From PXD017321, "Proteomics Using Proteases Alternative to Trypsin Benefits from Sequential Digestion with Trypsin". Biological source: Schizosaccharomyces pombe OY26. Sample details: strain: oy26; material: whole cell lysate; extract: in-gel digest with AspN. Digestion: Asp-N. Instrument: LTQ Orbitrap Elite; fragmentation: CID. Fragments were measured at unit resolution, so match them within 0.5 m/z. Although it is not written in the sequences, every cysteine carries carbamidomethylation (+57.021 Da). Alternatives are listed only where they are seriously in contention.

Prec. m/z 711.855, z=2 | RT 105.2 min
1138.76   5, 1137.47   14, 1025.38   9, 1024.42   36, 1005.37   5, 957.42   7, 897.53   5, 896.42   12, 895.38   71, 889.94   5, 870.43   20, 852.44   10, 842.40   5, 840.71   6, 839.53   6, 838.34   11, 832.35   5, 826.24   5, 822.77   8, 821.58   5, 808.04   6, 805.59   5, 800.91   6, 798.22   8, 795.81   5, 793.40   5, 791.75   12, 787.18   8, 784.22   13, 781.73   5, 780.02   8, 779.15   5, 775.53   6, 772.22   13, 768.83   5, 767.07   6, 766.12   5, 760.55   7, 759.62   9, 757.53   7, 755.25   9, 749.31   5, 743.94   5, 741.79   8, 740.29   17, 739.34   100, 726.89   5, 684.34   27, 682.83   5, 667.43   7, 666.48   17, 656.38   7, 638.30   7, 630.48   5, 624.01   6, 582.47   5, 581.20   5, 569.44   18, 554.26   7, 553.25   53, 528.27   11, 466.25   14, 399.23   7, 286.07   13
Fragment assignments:
286.07 b3
399.23 b4
466.25 y3
528.27 b5
553.25 y4
554.26 y4 13C
569.44 y9++
656.38 a7
684.34 b7
739.34 y5
740.29 y5 13C
838.34 y6
839.53 y6 13C
842.40 a8
852.44 b8-H2O
870.43 b8
895.38 y7
896.42 y7 13C
957.42 b9
1024.42 y8
1025.38 y8 13C
1137.47 y9
Potential peptides: {"DGLLEGVWSYQR": "99%"}
Modified residues: none | Calculated mass: 1421.6939 Da | Intensity explained: 63% | Bond coverage: 7 of 11 | Taxon: Schizosaccharomyces pombe | Observed mass: 1421.695 Da